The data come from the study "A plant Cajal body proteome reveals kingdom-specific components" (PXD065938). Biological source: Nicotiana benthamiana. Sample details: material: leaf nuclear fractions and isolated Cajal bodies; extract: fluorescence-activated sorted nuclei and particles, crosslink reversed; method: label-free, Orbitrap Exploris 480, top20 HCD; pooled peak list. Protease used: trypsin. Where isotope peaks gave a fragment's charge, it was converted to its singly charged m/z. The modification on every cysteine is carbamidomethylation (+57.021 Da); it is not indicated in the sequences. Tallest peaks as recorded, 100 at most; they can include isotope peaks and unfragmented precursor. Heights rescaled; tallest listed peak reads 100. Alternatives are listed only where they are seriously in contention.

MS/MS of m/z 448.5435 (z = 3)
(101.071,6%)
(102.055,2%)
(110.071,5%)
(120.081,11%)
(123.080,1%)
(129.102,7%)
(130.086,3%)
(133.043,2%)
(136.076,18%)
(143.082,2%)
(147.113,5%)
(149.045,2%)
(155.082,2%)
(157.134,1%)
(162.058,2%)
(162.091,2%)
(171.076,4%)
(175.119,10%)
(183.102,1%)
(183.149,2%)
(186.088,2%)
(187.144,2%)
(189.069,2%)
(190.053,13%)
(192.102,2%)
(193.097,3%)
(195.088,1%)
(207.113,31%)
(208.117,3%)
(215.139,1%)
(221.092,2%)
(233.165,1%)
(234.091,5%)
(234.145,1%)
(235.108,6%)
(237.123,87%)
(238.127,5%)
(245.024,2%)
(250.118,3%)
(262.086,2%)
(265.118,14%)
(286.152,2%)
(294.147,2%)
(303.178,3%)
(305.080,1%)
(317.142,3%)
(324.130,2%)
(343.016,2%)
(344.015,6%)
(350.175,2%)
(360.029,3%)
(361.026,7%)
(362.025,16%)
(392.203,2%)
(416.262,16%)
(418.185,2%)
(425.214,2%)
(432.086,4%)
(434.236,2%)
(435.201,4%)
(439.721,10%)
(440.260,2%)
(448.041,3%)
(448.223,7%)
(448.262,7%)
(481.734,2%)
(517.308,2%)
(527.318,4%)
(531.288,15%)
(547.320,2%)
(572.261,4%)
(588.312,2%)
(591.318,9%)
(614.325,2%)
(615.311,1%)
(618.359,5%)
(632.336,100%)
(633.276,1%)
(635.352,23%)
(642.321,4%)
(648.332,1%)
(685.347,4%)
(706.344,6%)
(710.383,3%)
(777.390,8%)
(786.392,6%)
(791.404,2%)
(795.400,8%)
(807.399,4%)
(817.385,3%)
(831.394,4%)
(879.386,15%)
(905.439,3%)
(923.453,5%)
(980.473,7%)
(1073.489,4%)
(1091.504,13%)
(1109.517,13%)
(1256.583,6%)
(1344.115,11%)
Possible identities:
* SFEGHTLHCQK, confident
Modifications: only the fixed ones; Molecular formula: C57H86N18O18S; Calculated monoisotopic mass: 1342.6088 Da; Share of listed intensity explained: 22%; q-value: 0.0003; Neutral mass: 1342.609 Da; Residues whose order the peaks leave open: C9-Q10
Peaks accounted for: [(101.071, "immonium Q"), (102.055, "immonium E"), (110.071, "immonium H"), (120.081, "immonium F"), (129.102, "y1-H2O"), (130.086, "y1-NH3"), (133.043, "immonium C(cam)"), (147.113, "y1"), (207.113, "a2"), (208.117, "a2 13C"), (235.108, "b2"), (435.201, "y3"), (481.734, "y8-H2O(2+)"), (572.261, "y4"), (685.347, "y5"), (786.392, "y6"), (905.439, "y7-H2O"), (923.453, "y7"), (980.473, "y8"), (1091.504, "y9-H2O"), (1109.517, "y9"), (1256.583, "y10")]